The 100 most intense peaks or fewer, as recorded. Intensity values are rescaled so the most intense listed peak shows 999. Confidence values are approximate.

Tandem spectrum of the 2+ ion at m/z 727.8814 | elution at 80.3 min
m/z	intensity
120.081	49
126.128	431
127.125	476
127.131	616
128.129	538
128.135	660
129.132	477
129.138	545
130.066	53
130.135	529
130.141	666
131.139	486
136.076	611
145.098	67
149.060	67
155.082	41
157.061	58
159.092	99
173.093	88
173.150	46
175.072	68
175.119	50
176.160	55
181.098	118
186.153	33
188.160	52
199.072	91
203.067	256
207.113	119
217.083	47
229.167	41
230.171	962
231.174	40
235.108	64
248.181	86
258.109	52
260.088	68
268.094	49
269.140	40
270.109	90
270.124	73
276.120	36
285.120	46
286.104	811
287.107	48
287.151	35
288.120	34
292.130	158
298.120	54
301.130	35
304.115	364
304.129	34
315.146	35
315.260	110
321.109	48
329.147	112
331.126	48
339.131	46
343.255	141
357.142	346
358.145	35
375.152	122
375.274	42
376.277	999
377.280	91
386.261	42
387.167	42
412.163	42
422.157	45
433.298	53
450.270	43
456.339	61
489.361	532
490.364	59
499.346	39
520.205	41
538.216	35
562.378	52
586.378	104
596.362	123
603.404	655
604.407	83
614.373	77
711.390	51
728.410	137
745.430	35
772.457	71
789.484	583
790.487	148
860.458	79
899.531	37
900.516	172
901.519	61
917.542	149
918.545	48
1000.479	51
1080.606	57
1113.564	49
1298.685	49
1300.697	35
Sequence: SDTAYQWNLK[TMT6plex]
Estimated probability: 99%
Mods: a TMT 6/10/11-plex tag on K10 | Formula: C63[13C]4H100N15[15N]O20 | Calculated monoisotopic mass: 1453.7404 Da | Bond coverage: 8 of 9 | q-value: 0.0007 | From protein: Oligodendrocyte-myelin glycoprotein (Omg, Q63912) | Position in protein: 117-126 | Protein's organism: Mus musculus | Order not fixed by the main ion series: S1-D2
Peak assignments: 126.128: tag reporter, 127.125: tag reporter, 127.131: tag reporter, 128.129: tag reporter, 128.135: tag reporter, 129.132: tag reporter, 129.138: tag reporter, 130.135: tag reporter, 130.141: tag reporter, 131.139: tag reporter, 136.076: Imm-Y, 145.098: int TA-CO, 155.082: int TA-H2O, 159.092: Imm-W, 173.093: int TA, 175.072: a2, 199.072: int DT-H2O, 203.067: b2, 207.113: int AY-CO, 217.083: int DT, 230.171: tag ion, 231.174: tag ion isotope, 235.108: int AY, 270.109: int DTA-H2O, 276.120: a3, 286.104: b3-H2O, 287.107: b3-H2O isotope, 287.151: int QW-CO, 288.120: int DTA, 292.130: int YQ, 301.130: int WN, 304.115: b3, 315.146: int QW, 357.142: b4-H2O, 358.145: b4-H2O isotope, 375.152: b4, 376.277: y1, 377.280: y1 isotope, 489.361: y2, 490.364: y2 isotope, 520.205: b5-H2O, 538.216: b5, 586.378: y3-NH3, 603.404: y3, 604.407: y3 isotope, 772.457: y4-NH3, 789.484: y4, 790.487: y4 isotope, 900.516: y5-NH3, 901.519: y5-NH3 isotope, 917.542: y5, 918.545: y5 isotope, 1080.606: y6

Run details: Organism: Mus musculus. The sample: material: spinal cord, Triton X-100 insoluble fraction; extract: 0.5% Triton X-100 insoluble fraction. Enzyme used for proteolysis: trypsin. The experiment used Orbitrap Fusion Lumos as its mass spectrometer.